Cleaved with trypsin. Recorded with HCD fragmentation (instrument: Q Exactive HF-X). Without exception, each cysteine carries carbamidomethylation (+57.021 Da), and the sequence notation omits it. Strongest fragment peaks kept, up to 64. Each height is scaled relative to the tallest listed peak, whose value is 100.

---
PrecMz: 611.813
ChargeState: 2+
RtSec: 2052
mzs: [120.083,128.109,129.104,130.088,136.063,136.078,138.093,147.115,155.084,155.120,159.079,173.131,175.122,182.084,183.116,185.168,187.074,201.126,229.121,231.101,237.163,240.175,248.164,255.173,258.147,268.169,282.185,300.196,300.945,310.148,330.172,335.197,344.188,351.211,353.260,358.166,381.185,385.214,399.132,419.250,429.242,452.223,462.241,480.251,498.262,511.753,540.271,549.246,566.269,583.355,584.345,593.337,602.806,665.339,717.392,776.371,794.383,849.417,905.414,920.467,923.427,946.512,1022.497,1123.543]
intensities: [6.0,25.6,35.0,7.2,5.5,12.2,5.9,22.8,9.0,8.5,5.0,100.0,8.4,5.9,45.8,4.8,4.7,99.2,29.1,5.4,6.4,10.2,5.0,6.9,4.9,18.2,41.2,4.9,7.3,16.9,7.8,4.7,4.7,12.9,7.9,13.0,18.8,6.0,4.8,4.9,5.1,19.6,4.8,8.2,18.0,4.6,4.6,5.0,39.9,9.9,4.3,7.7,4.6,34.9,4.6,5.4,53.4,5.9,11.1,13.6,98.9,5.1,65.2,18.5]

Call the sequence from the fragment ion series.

The precursor is at m/z 611.813, its charge is 2+, and its neutral mass is 1221.611 Da.

y series from the C-terminal end, starting value H2O + H+ (19.018):
y1 147.115: +128.097 = K
y2 310.148: +163.033 = M(+31.99)
y3 381.185: +71.037 = A
y4 452.223: +71.038 = A
y5 566.269: +114.046 = N
y6 665.339: +99.070 = V
y7 794.383: +129.044 = E
y8 923.427: +129.044 = E
y9 1022.497: +99.070 = V
y10 1123.543: +101.046 = T
What remains between the final y ion and the whole peptide (MH+)? 99.08 = V

b series | from N-terminus | start H+ (1.007):
b2 201.126: +200.119 = a mass that would fit L/I + S, or T + V
b3 300.196: +99.070 = V
b4 429.242: +129.046 = E

The matching peptide is VTVEEVNAAM(diox)K; 1221.591 Da is its calculated mass.

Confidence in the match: probable
Assigned peaks:
y1	147.115
y2	310.148
y3	381.185
y4	452.223
y5	566.269
y6	665.339
y7	794.383
y8	923.427
y9	1022.497
y9 2+	511.753
y10	1123.543
b2	201.126
b3	300.196
b4	429.242
y1-H2O	129.104
y1-NH3	130.088
y5-NH3	549.246
y7-H2O	776.371
y8-H2O	905.414
b2-H2O	183.116
b3-H2O	282.185
b5-H2O	540.271
a2	173.131
prec-H2O 2+	602.806
internal VE	229.121
internal TVE	330.172
internal VEE	358.166